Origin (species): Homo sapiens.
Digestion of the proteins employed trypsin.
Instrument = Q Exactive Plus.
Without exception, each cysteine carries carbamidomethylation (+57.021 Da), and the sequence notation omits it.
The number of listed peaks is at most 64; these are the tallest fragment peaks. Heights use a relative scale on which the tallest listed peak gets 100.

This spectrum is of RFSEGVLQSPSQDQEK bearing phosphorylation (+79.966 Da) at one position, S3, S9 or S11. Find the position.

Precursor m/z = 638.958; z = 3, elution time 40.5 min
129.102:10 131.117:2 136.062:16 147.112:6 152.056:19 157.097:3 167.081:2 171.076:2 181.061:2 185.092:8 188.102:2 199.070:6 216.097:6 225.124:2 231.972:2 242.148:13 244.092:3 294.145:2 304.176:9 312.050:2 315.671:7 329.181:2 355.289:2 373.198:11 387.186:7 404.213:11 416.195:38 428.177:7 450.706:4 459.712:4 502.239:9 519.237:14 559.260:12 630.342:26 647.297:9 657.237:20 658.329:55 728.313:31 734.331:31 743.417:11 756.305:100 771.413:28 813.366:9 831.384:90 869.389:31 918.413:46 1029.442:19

The location is S3: RFS(ph)EGVLQSPSQDQEK. ion(s): b6 at 756.305, b7 at 869.389 and y8 at 918.413 | fits: S3 | does not fit: S9. Fits S3, not S11: b6 at 756.305, y7 at 831.384 and y8 at 918.413.

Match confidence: 99%
Annotated peaks: 129.10 = y1-18; 147.11 = y1; 157.10 = int. GV; 167.08 = int. SP-18; 185.09 = int. SP; 188.10 = int. QS-28; 216.10 = int. QS; 242.15 = int. LQ; 244.09 = int. QD; 304.18 = b2; 329.18 = int. LQS; 373.20 = b3-98; 387.19 = y3-17; 404.21 = y3; 416.20 = y7^2+; 428.18 = int. PSQD; 450.71 = y8-18^2+; 459.71 = y8^2+; 502.24 = b4-98; 519.24 = y4; 559.26 = b5-98; 647.30 = y5; 657.24 = b5; 658.33 = y12^2+; 728.31 = a6; 734.33 = y6; 756.31 = b6; 771.41 = b7-98; 813.37 = y7-18; 831.38 = y7; 869.39 = b7; 918.41 = y8; 1029.44 = y9-17